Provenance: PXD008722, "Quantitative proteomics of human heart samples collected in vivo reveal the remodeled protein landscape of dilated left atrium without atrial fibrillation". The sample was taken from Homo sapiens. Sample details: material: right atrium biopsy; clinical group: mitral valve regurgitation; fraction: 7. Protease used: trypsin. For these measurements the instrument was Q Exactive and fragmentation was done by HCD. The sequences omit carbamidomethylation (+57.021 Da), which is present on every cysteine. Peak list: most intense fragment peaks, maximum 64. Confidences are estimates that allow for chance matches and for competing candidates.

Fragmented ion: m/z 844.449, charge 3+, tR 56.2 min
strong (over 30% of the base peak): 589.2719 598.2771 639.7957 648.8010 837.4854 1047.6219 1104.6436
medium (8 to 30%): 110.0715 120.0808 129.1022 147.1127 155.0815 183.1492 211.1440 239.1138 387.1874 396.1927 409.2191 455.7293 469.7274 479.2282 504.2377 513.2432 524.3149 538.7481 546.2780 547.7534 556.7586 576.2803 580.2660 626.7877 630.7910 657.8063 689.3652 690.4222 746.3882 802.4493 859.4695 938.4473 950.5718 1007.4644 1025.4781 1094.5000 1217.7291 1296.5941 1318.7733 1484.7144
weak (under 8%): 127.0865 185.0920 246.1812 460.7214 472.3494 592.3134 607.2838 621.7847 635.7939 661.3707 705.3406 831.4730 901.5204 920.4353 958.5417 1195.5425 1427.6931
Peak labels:
y_1 +K: 147.1127
y_2 +V: 246.1812
y_4 +LL: 472.3494
y_5 +W(+31.99): 690.4222
y_6 +F: 837.4854
y_7 +I: 950.5718
y_8 +P: 1047.6219
y_8++: 524.3149
y_9 +G: 1104.6436
y_10 +L: 1217.7291
y_11 +T: 1318.7733
b_2 +HT: 239.1138
b_4 +GI: 409.2191
b_5 +H: 546.2780
b_8++ +GST: 396.1927
b_9 +F: 938.4473
b_9++: 469.7274
b_10 +S: 1025.4781
b_10++: 513.2432
b_11++ +S: 556.7586
b_12++ +T: 607.2838
b_13++ +T: 657.8063
b_14 +L: 1427.6931
b_15 +G: 1484.7144
y_1-H2O: 129.1022
b_8-H2O++: 387.1874
b_9-H2O: 920.4353
b_9-H2O++: 460.7214
b_10-H2O: 1007.4644
b_10-H2O++: 504.2377
b_11-H2O: 1094.5000
b_11-H2O++: 547.7534
b_12-H2O: 1195.5425
b_12-H2O++: 598.2771
b_13-H2O: 1296.5941
b_13-H2O++: 648.8010
b_14-H2O++: 705.3406
internal GP-CO: 127.0865
internal GP: 155.0815
internal PI-CO: 183.1492
internal PI: 211.1440
internal IFW(+31.99): 479.2282
internal PIFW(+31.99): 576.2803
internal IFW(+31.99)L: 592.3134
internal PIFW(+31.99)L: 689.3652
internal PIFW(+31.99)LL: 802.4493
imm H: 110.0715
imm F: 120.0808
Interpretation: HTGIHGSTFSSTTLGPIFW(+31.99)LLVK
P(correct): 90%
Mods: dioxidation on W19
Formula: C118H179N29O33
Monoisotopic mass: 2530.3220 Da
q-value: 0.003
Species: Homo sapiens
Observed mass: 2530.325 Da
Stretches of unproven order: H1-T2, G3-I4, G6-T8